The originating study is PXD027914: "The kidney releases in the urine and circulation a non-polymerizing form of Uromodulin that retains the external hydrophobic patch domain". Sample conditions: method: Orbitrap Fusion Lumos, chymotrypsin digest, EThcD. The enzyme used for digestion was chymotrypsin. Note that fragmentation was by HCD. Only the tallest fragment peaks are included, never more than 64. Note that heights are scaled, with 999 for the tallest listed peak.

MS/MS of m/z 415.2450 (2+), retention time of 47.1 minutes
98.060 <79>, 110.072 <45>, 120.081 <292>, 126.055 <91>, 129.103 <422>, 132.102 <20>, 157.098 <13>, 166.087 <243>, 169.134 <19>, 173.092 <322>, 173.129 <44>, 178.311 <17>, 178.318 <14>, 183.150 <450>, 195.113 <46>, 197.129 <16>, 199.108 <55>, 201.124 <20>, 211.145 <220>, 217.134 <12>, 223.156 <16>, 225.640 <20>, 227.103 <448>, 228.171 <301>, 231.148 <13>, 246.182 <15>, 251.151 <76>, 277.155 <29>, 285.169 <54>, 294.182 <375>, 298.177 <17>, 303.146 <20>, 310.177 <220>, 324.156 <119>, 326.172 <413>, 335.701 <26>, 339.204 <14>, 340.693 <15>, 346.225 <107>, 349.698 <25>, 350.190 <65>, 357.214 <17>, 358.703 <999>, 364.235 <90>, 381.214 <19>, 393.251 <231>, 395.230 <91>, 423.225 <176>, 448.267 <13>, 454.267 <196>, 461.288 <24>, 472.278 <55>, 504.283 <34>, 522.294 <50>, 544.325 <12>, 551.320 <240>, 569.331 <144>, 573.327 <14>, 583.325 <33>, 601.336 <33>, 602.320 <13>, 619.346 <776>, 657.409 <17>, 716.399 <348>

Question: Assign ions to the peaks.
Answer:
| m/z | ion |
|---|---|
| 120.08 | imm F |
| 166.09 | y1 |
| 183.15 | a2 |
| 195.11 | internal PP |
| 199.11 | internal PE-CO |
| 211.15 | b2 |
| 227.10 | internal PE |
| 228.17 | internal VK |
| 277.16 | y2-NH3 |
| 294.18 | y2 |
| 310.18 | y5++ |
| 324.16 | internal PPE |
| 326.17 | internal PEV |
| 339.20 | internal EVK-H2O |
| 349.70 | y6-H2O++ |
| 350.19 | y6-NH3++ |
| 357.21 | internal EVK |
| 358.70 | y6++ |
| 393.25 | y3 |
| 423.23 | internal PPEV |
| 454.27 | internal PEVK |
| 504.28 | y4-H2O |
| 522.29 | y4 |
| 551.32 | internal PPEVK |
| 601.34 | y5-H2O |
| 602.32 | y5-NH3 |
| 619.35 | y5 |
| 716.40 | y6 |

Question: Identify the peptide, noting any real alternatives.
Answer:
* IPPEVKF, very high, 99%